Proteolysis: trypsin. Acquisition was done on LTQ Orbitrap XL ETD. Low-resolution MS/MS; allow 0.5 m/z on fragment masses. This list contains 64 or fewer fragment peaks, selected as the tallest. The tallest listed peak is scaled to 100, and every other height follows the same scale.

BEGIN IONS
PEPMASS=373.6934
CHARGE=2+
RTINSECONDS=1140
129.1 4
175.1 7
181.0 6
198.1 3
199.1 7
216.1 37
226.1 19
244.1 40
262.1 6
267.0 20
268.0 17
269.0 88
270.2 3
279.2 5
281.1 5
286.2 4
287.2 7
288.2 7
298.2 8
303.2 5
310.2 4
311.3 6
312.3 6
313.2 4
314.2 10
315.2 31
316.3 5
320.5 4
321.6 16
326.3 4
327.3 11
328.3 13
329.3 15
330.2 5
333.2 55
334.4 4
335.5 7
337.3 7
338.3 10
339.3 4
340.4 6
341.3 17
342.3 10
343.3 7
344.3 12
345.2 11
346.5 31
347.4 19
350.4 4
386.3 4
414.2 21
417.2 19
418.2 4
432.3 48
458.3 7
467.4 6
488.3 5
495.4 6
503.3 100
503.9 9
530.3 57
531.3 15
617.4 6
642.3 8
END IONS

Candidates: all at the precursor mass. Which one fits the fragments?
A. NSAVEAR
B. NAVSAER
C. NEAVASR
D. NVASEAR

NEAVASR, listed as C.

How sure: confident
Fragment ions: 503.3 [y(5)]; 333.2 [y(3)]; 432.3 [y(4)]; 244.1 [b(2)]; 216.1 [a(2)]; 315.2 [b(3)]; 414.2 [b(4)]; 226.1 [b(2)-H2O]; 298.2 [b(3)-NH3]; 287.2 [a(3)]; 175.1 [y(1)]; 262.1 [y(2)]